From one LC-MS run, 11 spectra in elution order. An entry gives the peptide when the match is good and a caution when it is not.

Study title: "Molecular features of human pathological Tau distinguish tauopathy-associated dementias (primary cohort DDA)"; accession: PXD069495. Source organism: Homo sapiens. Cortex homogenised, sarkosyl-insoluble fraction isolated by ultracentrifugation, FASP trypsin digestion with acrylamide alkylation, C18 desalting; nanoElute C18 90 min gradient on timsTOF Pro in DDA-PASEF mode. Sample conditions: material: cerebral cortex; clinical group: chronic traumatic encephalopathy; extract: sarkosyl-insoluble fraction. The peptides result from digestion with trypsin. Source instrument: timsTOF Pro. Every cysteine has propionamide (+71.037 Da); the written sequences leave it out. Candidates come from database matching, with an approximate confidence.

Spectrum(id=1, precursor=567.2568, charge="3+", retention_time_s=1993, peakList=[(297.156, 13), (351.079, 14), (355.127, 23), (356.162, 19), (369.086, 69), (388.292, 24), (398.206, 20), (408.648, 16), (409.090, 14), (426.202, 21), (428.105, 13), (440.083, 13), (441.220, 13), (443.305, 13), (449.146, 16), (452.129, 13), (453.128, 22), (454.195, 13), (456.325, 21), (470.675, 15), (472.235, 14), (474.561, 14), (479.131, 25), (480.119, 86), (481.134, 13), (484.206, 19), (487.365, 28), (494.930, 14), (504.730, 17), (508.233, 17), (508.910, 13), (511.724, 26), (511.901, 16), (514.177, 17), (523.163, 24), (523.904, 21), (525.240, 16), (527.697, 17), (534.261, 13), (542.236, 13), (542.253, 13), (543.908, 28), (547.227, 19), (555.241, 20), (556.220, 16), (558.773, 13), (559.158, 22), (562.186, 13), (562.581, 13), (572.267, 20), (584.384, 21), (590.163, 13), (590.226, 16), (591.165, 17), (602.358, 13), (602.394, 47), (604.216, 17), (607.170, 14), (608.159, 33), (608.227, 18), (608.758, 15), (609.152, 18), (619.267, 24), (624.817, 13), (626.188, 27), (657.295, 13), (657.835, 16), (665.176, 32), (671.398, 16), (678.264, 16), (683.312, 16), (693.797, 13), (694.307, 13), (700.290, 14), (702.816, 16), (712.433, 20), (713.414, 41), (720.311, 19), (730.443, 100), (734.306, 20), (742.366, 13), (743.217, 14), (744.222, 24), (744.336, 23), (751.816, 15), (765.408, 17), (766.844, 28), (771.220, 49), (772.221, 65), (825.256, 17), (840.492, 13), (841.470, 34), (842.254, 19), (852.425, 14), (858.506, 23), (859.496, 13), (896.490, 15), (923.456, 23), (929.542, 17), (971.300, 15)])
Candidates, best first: {"APGAEEYAQQDVLKK and an iron(III) ion in place of three protons (+52.911 Da), position not fixed by the fragments": 0.90}
Marked peaks: 297.156 -> b4+, 388.292 -> y3+, 398.206 -> a5+, 426.202 -> b5+, 487.365 -> y4+, 584.384 -> y5-H2O+, 602.394 -> y5+, 608.159 -> b6+, 693.797 -> y11-NH3++, 712.433 -> y6-H2O+, 713.414 -> y6-NH3+, 730.443 -> y6+, 743.217 -> a7+, 771.220 -> b7+, 840.492 -> y7-H2O+, 841.470 -> y7-NH3+, 842.254 -> b8+, 858.506 -> y7+, 929.542 -> y8+

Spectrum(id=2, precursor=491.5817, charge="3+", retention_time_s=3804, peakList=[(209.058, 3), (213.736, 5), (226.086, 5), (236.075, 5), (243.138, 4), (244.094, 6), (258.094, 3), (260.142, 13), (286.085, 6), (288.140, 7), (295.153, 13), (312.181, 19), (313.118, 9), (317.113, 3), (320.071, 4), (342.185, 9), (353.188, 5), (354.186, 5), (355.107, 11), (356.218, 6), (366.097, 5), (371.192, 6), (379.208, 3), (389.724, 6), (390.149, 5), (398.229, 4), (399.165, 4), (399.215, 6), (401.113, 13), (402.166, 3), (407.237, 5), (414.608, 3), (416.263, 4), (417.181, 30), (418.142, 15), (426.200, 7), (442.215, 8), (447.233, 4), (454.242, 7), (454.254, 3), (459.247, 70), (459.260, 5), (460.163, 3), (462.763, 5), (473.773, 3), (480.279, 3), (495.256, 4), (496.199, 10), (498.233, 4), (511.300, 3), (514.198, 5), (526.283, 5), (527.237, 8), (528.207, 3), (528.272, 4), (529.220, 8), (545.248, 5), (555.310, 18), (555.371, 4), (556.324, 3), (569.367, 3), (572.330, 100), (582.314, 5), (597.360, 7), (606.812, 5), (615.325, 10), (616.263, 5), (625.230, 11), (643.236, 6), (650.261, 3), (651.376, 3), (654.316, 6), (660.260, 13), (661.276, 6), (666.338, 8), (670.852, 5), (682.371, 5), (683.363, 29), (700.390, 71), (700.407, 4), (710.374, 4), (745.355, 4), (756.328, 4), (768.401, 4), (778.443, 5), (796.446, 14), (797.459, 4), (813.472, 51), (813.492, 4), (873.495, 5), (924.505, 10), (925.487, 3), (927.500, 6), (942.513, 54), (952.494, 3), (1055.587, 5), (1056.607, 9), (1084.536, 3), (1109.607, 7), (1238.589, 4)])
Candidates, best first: {"DQCLELQLFHR": 0.99}
Marked peaks: 226.086 -> b2-H2O+, 244.094 -> b2+, 260.142 -> CL-CO internal, 288.140 -> CL internal, 295.153 -> y2-NH3+, 312.181 -> y2+, 342.185 -> y5-NH3++, 356.218 -> LEL internal, 371.192 -> ELQ internal, 390.149 -> a3+, 401.113 -> b3-NH3+, 407.237 -> y6++, 417.181 -> CLE internal, 418.142 -> b3+, 442.215 -> y3-NH3+, 459.247 -> y3+, 462.763 -> y7-H2O++, 514.198 -> b4-NH3+, 555.310 -> y4-NH3+, 572.330 -> y4+, 606.812 -> y9-NH3++, 615.325 -> y9++, 643.236 -> b5-NH3+, 660.260 -> b5+, 670.852 -> y10-NH3++, 683.363 -> y5-NH3+, 700.390 -> y5+, 756.328 -> b6-NH3+, 796.446 -> y6-NH3+, 813.472 -> y6+, 924.505 -> y7-H2O+, 925.487 -> y7-NH3+, 942.513 -> y7+, 1055.587 -> y8+

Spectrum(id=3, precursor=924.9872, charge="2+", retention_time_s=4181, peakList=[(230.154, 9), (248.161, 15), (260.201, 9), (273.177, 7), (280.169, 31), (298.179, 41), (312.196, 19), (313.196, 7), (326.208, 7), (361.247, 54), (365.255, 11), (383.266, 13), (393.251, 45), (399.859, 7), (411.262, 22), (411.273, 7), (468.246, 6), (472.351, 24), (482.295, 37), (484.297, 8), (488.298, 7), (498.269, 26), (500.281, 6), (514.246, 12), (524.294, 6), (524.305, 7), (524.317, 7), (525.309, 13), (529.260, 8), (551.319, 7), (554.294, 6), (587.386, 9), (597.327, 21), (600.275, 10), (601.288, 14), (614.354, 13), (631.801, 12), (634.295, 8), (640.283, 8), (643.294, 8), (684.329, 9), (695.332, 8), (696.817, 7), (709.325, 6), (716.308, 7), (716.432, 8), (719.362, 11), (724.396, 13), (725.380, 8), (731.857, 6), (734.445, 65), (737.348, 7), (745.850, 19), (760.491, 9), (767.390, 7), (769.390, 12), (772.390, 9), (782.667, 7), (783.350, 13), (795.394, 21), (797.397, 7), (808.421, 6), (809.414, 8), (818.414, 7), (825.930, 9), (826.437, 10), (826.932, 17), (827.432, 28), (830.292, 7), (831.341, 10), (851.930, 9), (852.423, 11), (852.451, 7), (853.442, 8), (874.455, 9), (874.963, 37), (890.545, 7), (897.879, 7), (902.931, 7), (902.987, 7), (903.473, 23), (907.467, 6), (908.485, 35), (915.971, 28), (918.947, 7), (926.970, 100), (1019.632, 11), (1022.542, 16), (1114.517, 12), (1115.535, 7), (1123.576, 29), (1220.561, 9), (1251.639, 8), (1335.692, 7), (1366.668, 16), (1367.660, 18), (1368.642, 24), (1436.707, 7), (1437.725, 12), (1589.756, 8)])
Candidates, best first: {"TPISSDDDKGFVDLVIK": 0.90, "TPISSDDDKGVFDLVIK": 0.05}
Two adjacent residues could be the other way round.
Marked peaks for the leading candidate: 260.201 -> y2+, 312.196 -> b3+, 468.246 -> b5-H2O+, 472.351 -> y4+, 587.386 -> y5+, 601.288 -> b6+, 631.801 -> b12++, 716.308 -> b7+, 737.348 -> b14-NH3++, 745.850 -> b14++, 769.390 -> y14++, 795.394 -> b15++, 825.930 -> y15++, 826.437 -> y15++ iso1, 826.932 -> y15++ iso2, 827.432 -> y15++ iso3, 831.341 -> b8+, 851.930 -> b16++, 874.455 -> y16++, 890.545 -> y8+, 915.971 -> parent-H2O++, 1589.756 -> b15+

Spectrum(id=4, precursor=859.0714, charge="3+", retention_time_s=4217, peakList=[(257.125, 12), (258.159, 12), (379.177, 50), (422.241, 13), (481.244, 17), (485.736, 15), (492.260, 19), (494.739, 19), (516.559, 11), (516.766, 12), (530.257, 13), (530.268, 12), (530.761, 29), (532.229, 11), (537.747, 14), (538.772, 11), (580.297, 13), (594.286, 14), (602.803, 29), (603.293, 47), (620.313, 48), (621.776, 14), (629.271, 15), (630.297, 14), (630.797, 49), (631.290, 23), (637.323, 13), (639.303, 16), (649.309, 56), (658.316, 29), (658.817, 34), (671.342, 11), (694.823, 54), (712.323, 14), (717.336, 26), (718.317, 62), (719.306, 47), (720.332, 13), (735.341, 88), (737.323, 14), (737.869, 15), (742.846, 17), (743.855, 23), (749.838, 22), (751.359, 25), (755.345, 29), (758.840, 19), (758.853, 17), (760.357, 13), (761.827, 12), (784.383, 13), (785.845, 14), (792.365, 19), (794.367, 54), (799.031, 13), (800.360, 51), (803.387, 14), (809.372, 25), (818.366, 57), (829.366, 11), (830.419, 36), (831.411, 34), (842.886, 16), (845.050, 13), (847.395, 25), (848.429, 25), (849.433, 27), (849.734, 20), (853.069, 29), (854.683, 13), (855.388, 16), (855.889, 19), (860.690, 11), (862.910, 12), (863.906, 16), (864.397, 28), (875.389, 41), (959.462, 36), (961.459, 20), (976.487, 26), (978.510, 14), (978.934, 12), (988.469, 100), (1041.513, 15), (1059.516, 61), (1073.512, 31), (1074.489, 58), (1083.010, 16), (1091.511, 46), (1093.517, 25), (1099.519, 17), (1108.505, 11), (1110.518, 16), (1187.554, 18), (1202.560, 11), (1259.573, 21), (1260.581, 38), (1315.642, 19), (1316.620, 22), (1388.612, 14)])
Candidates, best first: {"YTEHSTVGLAQQWDQ(-nh3)LDQLGM(ox)R": 0.70}
Marked peaks: 257.125 -> QQ internal, 379.177 -> y3+, 485.736 -> b9-H2O++, 492.260 -> y4+, 494.739 -> b9++, 530.257 -> b10++, 537.747 -> y9++, 594.286 -> b11++, 603.293 -> y5-NH3+, 620.313 -> y5+, 621.776 -> y10-H2O++, 630.797 -> y10++, 649.309 -> b12-H2O++, 658.316 -> b12++, 658.817 -> b12++ iso1, 671.342 -> y6-CH4SO+, 694.823 -> y11++, 717.336 -> y6-H2O+, 718.317 -> y6-NH3+, 719.306 -> b6+, 735.341 -> y6+, 742.846 -> b13-NH3++, 749.838 -> y12-H2O++, 751.359 -> b13++, 758.840 -> y12++, 785.845 -> y13-NH3++, 794.367 -> y13++, 800.360 -> b7-H2O+, 818.366 -> b7+, 830.419 -> y7-H2O+, 831.411 -> y7-NH3+, 847.395 -> a8+, 848.429 -> y7+, 849.433 -> y7+ iso1, 853.069 -> parent-H2O+++, 855.388 -> b15-H2O++, 855.889 -> b15-NH3++, 864.397 -> b15++, 875.389 -> b8+, 959.462 -> y8+, 988.469 -> b9+, 1041.513 -> b10-H2O+, 1059.516 -> b10+, 1074.489 -> y9+, 1083.010 -> y19-NH3++, 1091.511 -> y19++, 1187.554 -> b11+, 1260.581 -> y10+, 1315.642 -> b12+, 1388.612 -> y11+

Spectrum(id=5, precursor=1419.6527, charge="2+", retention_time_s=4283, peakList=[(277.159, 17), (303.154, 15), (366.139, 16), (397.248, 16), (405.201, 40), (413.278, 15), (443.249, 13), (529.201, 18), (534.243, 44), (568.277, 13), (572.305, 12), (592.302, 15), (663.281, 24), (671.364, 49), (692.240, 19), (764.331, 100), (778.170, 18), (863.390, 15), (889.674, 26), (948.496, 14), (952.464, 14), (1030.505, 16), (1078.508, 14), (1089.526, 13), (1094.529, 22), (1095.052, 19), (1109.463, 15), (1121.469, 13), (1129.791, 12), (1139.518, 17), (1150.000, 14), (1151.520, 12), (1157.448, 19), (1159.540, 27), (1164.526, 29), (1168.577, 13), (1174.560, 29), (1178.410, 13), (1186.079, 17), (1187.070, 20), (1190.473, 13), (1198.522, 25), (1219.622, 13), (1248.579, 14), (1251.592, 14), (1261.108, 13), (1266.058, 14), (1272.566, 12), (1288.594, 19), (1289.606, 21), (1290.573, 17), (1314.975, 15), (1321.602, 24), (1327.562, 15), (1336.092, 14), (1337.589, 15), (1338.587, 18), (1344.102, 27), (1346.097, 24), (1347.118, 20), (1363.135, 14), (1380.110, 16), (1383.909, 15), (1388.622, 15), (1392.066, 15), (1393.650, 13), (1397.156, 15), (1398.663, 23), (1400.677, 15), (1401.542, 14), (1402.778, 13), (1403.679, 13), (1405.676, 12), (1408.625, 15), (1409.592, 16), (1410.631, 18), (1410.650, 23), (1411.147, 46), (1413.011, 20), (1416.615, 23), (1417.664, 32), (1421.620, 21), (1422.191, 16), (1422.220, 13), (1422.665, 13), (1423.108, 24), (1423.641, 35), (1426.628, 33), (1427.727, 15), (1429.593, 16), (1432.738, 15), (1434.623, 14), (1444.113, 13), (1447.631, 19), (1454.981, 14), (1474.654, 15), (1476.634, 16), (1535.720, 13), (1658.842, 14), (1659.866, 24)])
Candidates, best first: {"ETVIVEEQTEETQVTEEVTEEEEK at M+1": 0.50, "ETVIVEEQ(deam)TEETQVTEEVTEEEEK": 0.25, "ETVIVEEQTEETQ(deam)VTEEVTEEEEK": 0.15}
Marked peaks for the leading candidate: 405.201 -> y3+, 443.249 -> b4+, 534.243 -> y4+, 663.281 -> y5+, 671.364 -> b6+, 764.331 -> y6+, 863.390 -> y7+, 1121.469 -> y9+, 1321.602 -> y11+, 1346.097 -> y23-NH3++, 1388.622 -> b12+, 1410.631 -> parent-NH3++

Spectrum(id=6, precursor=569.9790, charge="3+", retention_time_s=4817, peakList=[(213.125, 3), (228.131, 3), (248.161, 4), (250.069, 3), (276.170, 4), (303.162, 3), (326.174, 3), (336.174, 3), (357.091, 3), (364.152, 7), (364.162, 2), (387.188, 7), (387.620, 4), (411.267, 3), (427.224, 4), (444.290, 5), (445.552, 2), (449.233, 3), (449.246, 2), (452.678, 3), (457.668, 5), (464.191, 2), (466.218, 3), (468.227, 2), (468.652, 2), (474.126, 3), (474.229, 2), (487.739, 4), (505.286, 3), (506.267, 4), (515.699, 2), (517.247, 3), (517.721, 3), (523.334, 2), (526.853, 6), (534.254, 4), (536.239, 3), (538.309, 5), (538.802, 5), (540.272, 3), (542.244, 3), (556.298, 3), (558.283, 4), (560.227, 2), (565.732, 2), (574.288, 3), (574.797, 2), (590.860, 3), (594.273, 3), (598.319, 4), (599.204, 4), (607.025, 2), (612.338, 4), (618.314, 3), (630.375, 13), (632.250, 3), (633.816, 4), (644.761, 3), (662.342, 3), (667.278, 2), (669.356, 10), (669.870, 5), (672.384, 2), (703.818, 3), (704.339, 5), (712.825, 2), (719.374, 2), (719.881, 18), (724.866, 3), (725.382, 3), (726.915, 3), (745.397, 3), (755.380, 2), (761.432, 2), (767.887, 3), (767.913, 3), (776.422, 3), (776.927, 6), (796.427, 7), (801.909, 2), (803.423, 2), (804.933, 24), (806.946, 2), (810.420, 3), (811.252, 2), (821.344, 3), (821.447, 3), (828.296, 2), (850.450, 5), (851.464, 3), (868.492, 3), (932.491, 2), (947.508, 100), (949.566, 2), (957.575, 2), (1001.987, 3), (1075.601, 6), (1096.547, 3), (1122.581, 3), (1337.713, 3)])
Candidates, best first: {"VGLTDFKPGYWIGVR": 0.99}
Marked peaks: 276.170 -> FK internal, 364.152 -> TDF internal, 387.188 -> GLTD internal, 444.290 -> y4+, 449.246 -> b9-H2O++, 538.309 -> y9++, 630.375 -> y5+, 669.356 -> y11++, 719.881 -> y12++, 761.432 -> b7+, 767.913 -> y13-NH3++, 776.422 -> y13++, 796.427 -> y14-NH3++, 804.933 -> y14++, 850.450 -> y7+, 947.508 -> y8+, 1075.601 -> y9+, 1337.713 -> y11+

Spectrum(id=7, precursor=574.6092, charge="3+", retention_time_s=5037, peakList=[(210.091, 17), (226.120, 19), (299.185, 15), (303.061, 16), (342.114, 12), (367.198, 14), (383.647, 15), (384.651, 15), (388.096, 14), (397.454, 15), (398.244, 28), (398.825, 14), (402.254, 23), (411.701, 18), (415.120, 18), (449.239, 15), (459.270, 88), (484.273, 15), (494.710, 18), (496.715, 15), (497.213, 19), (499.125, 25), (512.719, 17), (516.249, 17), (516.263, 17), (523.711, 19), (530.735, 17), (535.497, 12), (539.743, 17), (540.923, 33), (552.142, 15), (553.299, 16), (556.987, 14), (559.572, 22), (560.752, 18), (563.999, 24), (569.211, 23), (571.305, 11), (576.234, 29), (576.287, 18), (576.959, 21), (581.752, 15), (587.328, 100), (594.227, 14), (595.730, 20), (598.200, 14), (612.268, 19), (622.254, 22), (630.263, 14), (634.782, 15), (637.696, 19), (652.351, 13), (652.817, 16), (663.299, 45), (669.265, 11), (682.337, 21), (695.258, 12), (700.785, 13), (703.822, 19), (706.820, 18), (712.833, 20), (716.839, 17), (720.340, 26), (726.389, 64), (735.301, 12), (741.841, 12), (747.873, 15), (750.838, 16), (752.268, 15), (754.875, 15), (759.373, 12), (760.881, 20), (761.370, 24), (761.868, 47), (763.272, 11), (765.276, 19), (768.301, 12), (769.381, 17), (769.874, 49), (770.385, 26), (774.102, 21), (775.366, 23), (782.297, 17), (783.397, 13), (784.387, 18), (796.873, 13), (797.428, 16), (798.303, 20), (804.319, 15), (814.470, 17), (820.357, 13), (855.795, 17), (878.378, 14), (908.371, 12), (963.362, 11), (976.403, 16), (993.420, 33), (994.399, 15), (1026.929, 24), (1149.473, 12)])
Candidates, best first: {"SPLVMDVLNIQGVQR with an iron(III) ion in place of three protons (+52.911 Da); the site is not settled": 0.40}
Marked peaks: 459.270 -> y4+, 587.328 -> y5+, 663.299 -> y11++, 703.822 -> y12-H2O++, 712.833 -> y12++, 769.381 -> y13++, 797.428 -> y7-NH3+

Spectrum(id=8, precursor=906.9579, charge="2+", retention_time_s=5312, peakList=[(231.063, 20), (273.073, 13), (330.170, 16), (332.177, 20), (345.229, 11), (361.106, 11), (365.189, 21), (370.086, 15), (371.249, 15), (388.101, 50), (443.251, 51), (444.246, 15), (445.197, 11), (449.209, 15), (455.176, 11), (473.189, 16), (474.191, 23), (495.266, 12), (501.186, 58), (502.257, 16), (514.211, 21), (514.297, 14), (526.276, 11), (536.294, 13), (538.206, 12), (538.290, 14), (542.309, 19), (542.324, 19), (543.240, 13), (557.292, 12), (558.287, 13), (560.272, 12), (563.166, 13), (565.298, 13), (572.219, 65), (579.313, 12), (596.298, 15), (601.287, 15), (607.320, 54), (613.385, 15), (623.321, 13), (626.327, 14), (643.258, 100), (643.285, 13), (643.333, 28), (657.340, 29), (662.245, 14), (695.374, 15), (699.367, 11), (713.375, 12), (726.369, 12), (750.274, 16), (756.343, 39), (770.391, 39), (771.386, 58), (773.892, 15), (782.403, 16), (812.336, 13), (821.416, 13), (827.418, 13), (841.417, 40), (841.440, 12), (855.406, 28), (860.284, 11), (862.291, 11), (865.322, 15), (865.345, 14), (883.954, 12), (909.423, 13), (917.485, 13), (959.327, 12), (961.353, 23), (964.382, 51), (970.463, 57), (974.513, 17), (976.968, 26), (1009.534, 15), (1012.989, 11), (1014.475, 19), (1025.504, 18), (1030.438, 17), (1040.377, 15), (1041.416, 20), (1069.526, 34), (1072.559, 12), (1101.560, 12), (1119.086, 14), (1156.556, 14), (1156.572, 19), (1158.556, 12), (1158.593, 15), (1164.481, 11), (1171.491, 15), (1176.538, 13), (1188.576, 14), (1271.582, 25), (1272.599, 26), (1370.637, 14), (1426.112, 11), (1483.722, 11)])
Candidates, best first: {"TVEIVDSVEAYATM(ox)LR": 0.99}
Marked peaks: 330.170 -> b3+, 443.251 -> b4+, 526.276 -> y9-H2O++, 536.294 -> y4+, 542.324 -> b5+, 607.320 -> y5+, 657.340 -> b6+, 726.369 -> b7-H2O+, 770.391 -> y6+, 841.417 -> y7+, 970.463 -> y8+, 1025.504 -> b10-H2O+, 1069.526 -> y9+, 1156.572 -> y10+, 1188.576 -> b11-H2O+, 1271.582 -> y11+, 1370.637 -> y12+, 1483.722 -> y13+

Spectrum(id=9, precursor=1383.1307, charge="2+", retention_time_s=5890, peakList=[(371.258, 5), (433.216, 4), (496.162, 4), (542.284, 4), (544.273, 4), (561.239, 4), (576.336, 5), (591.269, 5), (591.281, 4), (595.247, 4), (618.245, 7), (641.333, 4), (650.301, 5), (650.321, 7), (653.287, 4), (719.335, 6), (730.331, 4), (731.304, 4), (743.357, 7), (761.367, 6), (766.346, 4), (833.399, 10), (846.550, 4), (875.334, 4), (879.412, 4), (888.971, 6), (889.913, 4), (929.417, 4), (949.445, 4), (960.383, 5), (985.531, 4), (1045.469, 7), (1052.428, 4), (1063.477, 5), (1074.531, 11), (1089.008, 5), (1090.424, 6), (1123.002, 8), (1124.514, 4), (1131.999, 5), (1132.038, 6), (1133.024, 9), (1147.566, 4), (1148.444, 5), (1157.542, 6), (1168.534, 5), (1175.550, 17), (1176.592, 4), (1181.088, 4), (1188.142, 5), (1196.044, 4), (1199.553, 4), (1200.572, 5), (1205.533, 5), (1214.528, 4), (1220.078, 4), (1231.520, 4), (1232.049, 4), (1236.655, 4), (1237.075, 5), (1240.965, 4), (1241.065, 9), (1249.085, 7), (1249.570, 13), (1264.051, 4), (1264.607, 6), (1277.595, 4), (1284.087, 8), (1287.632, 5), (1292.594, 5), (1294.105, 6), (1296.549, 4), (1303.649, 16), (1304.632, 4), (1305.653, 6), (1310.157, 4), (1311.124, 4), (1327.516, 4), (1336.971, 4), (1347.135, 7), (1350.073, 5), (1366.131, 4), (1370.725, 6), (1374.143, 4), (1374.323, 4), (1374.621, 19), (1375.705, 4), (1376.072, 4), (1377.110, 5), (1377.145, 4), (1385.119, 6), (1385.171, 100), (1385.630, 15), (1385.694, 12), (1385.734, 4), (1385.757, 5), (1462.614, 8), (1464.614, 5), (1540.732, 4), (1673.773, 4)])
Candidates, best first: {"GDFLASLENDIKPAFGTNQEDYASY": 0.65}
Marked peaks: 433.216 -> b4+, 591.281 -> b6+, 618.245 -> y5+, 833.399 -> b8+, 875.334 -> y7+, 1074.531 -> b20++, 1090.424 -> y9+, 1123.002 -> b21-H2O++, 1132.038 -> b21++, 1147.566 -> a11+, 1157.542 -> b11-H2O+, 1175.550 -> b11+, 1249.085 -> b23++, 1284.087 -> b24-NH3++, 1292.594 -> b24++, 1303.649 -> b12+, 1374.143 -> parent-H2O++, 1374.621 -> parent-NH3++, 1462.614 -> y13+

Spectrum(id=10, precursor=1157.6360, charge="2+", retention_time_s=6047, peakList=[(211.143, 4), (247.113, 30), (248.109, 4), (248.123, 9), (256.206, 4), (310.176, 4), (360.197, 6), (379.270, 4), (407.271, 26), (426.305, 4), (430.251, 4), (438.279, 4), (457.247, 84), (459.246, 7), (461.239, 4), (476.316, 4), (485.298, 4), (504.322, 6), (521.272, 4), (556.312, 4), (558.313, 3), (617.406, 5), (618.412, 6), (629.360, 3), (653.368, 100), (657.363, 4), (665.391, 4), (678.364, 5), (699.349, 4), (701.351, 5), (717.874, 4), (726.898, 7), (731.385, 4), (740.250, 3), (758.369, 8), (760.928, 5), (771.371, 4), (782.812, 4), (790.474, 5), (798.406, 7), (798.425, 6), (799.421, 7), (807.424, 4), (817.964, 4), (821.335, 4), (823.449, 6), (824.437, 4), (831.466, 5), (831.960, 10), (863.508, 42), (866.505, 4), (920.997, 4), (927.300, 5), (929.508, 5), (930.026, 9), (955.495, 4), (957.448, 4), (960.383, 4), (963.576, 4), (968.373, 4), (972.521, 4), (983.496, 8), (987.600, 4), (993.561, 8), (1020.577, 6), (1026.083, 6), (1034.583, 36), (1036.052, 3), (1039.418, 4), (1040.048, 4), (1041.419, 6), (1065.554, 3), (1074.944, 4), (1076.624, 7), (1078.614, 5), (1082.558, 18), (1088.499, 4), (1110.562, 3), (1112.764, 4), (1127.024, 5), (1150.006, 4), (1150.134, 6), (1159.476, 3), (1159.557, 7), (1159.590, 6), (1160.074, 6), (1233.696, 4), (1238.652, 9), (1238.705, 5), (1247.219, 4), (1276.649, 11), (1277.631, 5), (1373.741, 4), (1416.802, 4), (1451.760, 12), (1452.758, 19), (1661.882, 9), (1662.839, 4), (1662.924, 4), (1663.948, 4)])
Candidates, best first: {"YAHLVDVGQVGVNVPIPVPLPM": 0.99}
Marked peaks: 211.143 -> PI internal, 247.113 -> y2+, 360.197 -> y3+, 457.247 -> y4+, 504.322 -> PIPVP internal, 556.312 -> y5+, 617.406 -> PIPVPL internal, 653.368 -> y6+, 699.349 -> b6+, 717.874 -> b14-NH3++, 798.406 -> b7+, 831.466 -> b16++, 863.508 -> y8+, 920.997 -> b18-NH3++, 929.508 -> b18++, 955.495 -> a9+, 983.496 -> b9+, 1026.083 -> b20-NH3++, 1034.583 -> b20++, 1065.554 -> b10-NH3+, 1076.624 -> y10+, 1082.558 -> b10+, 1238.652 -> b12+, 1451.760 -> b14+, 1452.758 -> b14+ iso1, 1661.882 -> b16+

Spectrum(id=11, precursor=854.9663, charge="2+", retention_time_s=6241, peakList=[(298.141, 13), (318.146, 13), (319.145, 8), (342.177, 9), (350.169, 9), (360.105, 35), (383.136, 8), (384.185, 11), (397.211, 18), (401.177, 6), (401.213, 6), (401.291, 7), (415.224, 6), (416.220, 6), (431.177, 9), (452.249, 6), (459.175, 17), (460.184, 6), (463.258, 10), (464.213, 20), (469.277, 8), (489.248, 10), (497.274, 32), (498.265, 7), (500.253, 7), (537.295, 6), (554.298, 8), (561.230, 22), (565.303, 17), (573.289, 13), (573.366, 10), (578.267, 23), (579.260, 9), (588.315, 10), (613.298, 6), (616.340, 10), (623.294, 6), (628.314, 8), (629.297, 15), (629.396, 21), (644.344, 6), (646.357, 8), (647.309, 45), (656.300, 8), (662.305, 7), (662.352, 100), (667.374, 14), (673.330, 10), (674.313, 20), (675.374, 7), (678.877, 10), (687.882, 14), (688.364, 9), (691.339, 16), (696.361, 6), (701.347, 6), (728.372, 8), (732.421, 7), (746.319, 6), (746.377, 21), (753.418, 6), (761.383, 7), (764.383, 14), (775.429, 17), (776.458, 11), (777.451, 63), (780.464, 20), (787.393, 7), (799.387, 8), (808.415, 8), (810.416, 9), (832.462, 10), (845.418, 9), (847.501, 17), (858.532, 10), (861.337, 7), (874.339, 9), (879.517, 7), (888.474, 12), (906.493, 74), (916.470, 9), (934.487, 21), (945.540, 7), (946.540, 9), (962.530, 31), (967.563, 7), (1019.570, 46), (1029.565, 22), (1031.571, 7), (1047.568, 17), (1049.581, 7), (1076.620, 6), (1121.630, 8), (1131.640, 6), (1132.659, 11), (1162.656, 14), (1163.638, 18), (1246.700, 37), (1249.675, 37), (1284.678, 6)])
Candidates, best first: {"DISVYSVLGLPASQIF": 0.90}
Marked peaks: 298.141 -> b3-H2O+, 350.169 -> SVY internal, 384.185 -> PASQ internal, 397.211 -> b4-H2O+, 415.224 -> b4+, 463.258 -> ISVY internal, 497.274 -> PASQI internal, 565.303 -> y5+, 644.344 -> y6-H2O+, 647.309 -> b6-H2O+, 662.352 -> y6+, 746.377 -> b7-H2O+, 764.383 -> b7+, 775.429 -> y7+, 832.462 -> y8+, 906.493 -> a9+, 916.470 -> b9-H2O+, 934.487 -> b9+, 945.540 -> y9+, 1029.565 -> b10-H2O+, 1047.568 -> b10+, 1131.640 -> y11+, 1284.678 -> b13-H2O+